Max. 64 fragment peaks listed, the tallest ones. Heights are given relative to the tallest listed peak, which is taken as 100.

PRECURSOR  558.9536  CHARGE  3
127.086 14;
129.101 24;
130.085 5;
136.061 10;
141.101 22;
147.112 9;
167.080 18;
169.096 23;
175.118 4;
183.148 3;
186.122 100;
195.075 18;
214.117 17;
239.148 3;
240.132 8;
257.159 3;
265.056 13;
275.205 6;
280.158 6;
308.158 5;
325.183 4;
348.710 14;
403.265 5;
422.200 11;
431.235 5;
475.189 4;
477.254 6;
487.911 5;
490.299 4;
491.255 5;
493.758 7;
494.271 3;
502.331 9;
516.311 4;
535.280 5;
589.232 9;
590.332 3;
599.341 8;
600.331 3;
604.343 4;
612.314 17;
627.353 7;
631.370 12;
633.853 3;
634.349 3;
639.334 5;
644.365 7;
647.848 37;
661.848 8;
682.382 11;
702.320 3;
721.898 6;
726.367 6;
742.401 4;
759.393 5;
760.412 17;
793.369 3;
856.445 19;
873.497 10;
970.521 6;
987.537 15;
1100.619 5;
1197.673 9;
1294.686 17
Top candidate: NVPS(ph)PLNLEEVQKK
Estimated probability: 99%
Alternative assignments: none close
Formula: C70H120N19O26P
Monoisotopic mass: 1673.8390 Da
Precursor mass error: +0.0 ppm
Matched intensity: 45%
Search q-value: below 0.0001
Precursor neutral mass: 1673.839 Da
Residues the ladder does not order: N1-V2, P3-S4
Fragment matches:
* 129.101 = y1-H2O
* 130.085 = y1-NH3
* 147.112 = y1
* 186.122 = a2
* 214.117 = b2
* 275.205 = y2
* 325.183 = int PLN
* 403.265 = y3
* 475.189 = int PS(ph)PL
* 487.911 = y12(3+)
* 494.271 = y8(2+)
* 502.331 = y4
* 589.232 = int PS(ph)PLN
* 599.341 = y10(2+)
* 631.370 = y5
* 633.853 = y11-H3PO4(2+)
* 682.382 = y12-H3PO4(2+)
* 702.320 = int PS(ph)PLNL
* 742.401 = y6-H2O
* 760.412 = y6
* 873.497 = y7
* 987.537 = y8
* 1100.619 = y9
* 1197.673 = y10

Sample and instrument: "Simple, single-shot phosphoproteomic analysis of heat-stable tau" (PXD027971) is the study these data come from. Species in the dataset: Macaca mulatta and Rattus norvegicus. Experimental condition: material: dorsolateral prefrontal cortex; time: 25.3 years of age; age group: aged; extract: heat-stable fraction, TiO2 phosphopeptide enrichment. Proteins were subjected to digestion with trypsin. Run on Q Exactive.